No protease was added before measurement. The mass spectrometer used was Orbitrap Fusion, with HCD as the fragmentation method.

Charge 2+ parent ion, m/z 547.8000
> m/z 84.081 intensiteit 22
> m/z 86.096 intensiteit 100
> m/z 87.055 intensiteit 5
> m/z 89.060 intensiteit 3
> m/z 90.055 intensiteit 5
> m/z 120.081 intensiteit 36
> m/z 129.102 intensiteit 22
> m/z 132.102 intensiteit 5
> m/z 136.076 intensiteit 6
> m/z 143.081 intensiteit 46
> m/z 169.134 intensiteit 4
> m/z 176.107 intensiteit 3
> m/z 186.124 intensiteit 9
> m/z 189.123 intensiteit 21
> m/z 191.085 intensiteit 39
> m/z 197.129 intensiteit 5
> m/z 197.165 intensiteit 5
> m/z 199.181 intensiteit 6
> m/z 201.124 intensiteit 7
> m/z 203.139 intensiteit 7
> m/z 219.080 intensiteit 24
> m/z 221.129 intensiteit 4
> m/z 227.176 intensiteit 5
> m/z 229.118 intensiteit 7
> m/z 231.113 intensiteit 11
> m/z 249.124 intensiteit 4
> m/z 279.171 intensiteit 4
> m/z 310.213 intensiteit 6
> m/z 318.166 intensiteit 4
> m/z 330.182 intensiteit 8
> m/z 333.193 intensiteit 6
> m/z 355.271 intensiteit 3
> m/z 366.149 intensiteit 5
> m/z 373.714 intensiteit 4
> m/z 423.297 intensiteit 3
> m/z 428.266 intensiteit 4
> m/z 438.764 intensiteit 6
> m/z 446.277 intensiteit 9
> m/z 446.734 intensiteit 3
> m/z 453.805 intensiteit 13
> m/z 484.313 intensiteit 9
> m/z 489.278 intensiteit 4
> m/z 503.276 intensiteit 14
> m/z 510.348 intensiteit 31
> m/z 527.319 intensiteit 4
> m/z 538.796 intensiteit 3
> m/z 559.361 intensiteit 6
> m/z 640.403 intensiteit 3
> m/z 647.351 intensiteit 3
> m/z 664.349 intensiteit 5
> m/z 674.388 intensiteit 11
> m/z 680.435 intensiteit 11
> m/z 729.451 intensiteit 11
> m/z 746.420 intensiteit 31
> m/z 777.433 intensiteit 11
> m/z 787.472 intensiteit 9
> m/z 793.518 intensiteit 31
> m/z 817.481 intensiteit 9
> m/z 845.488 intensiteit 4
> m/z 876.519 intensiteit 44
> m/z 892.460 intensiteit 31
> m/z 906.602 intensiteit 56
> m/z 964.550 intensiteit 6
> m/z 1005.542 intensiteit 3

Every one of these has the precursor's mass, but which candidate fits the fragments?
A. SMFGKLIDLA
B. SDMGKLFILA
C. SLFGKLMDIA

Chosen: A (SMFGKLIDLA). Per candidate, the matched b and y ions number 14 for A, 6 for B and 9 for C.

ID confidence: 99%
Ion assignments: immonium K-NH3 = 84.081, immonium L/I = 86.096, y1 = 90.055, immonium F = 120.081, GK internal = 186.124, a2 = 191.085, LI-CO internal = 199.181, ID-CO internal = 201.124, y2 = 203.139, b2 = 219.080, LI internal = 227.176, ID internal = 229.118, y3 = 318.166, FGK internal = 333.193, KLI internal = 355.271, b3 = 366.149, y8 2+ = 438.764, FGKL internal = 446.277, b8 2+ = 446.734, b9 2+ = 503.276, precursor-H2O 2+ = 538.796, b6 = 664.349, y7 = 729.451, b7 = 777.433, y8 = 876.519, b8 = 892.460, b9 = 1005.542